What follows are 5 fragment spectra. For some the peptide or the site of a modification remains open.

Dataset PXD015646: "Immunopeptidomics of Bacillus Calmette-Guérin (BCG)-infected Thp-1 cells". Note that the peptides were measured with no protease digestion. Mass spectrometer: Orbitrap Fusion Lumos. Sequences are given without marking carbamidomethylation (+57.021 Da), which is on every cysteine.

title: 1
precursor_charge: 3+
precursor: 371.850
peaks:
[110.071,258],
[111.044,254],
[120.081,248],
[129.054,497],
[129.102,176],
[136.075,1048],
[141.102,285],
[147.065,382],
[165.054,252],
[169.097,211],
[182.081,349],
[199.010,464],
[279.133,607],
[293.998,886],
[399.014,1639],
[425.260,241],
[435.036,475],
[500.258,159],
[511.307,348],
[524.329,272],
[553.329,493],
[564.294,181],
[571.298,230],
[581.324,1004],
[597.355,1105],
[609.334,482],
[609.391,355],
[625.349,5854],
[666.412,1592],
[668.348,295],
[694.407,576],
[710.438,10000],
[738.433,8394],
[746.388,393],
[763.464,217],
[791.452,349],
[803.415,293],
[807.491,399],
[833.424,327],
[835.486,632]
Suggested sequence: TPAAHKYYY
Confidence: 0.60
Other candidates: none
Neutral mass: 1112.528 Da
Labelled peaks:
Imm-H: 110.071
Imm-Y: 136.075
y1: 182.081

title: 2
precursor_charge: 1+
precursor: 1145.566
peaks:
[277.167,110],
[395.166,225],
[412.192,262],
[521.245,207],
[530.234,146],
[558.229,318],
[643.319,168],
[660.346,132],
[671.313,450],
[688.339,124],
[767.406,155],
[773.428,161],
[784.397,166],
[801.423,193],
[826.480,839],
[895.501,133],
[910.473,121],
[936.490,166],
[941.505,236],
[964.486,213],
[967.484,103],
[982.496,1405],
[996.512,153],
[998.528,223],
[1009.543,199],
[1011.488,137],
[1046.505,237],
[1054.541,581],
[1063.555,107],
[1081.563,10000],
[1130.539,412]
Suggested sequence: GM(ox)DRYLIYV
Confidence: 0.90
Other candidates: none
Calculated mass: 1144.5587 Da
Backbone bonds with an ion: 2 of 8
Neutral mass: 1144.559 Da
Order not shown by the fragments: G1-M2, R4-V9
Labelled peaks:
b4-CH4SO: 412.192
b6-CH4SO: 688.339
b7-CH4SO: 801.423
y6: 826.480
y7: 941.505
b8-CH4SO: 964.486
precursor-CH4SO: 1081.563

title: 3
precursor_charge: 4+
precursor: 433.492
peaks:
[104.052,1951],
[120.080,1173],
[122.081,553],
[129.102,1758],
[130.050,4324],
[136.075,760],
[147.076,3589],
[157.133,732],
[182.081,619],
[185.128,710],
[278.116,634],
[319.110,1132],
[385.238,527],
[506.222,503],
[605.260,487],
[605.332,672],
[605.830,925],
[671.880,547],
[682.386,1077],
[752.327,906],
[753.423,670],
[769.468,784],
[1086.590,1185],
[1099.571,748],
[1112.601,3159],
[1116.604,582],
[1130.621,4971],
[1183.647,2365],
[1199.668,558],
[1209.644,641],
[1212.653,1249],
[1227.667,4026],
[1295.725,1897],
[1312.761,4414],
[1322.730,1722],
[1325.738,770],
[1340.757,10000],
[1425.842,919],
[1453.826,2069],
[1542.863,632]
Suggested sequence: KPVSKMRMATPLLMQ
Confidence: 0.90
Other candidates: none
Calculated mass: 1729.9405 Da
Backbone bonds with an ion: 5 of 14
Neutral mass: 1729.939 Da
Order not shown by the fragments: K1-T10
Labelled peaks:
Imm-M: 104.052
y1-NH3: 130.050
y1: 147.076
y2: 278.116
b11-H2O++: 605.332
b11-NH3++: 605.830
b10-H2O: 1112.601
b10: 1130.621
a11: 1199.668
b11-H2O: 1209.644
b11: 1227.667
a12: 1312.761
b12-H2O: 1322.730
b12: 1340.757
a13: 1425.842
b13: 1453.826

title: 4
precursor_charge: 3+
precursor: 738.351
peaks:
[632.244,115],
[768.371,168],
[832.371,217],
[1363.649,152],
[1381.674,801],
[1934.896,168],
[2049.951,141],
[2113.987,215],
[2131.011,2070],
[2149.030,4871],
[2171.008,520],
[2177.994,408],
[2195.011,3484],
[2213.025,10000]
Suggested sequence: GKM(ox)GGRNDYRNDQRNRPY
Confidence: 0.60
Other candidates: none
Neutral mass: 2212.031 Da
Labelled peaks:
b8-CH4SO: 768.371
b8: 832.371
y10-H2O: 1363.649
y10: 1381.674
b16: 1934.896
precursor: 2213.025

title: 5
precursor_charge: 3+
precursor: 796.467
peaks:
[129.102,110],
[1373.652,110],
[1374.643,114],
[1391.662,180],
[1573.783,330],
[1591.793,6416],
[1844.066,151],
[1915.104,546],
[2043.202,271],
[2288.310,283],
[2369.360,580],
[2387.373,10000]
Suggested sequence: (ac)-SSKKAKTKTTKKRPQRATSNV
Confidence: 0.60
Other candidates: none
Neutral mass: 2386.379 Da
Labelled peaks:
y16: 1844.066
y17: 1915.104
y18: 2043.202
precursor: 2387.373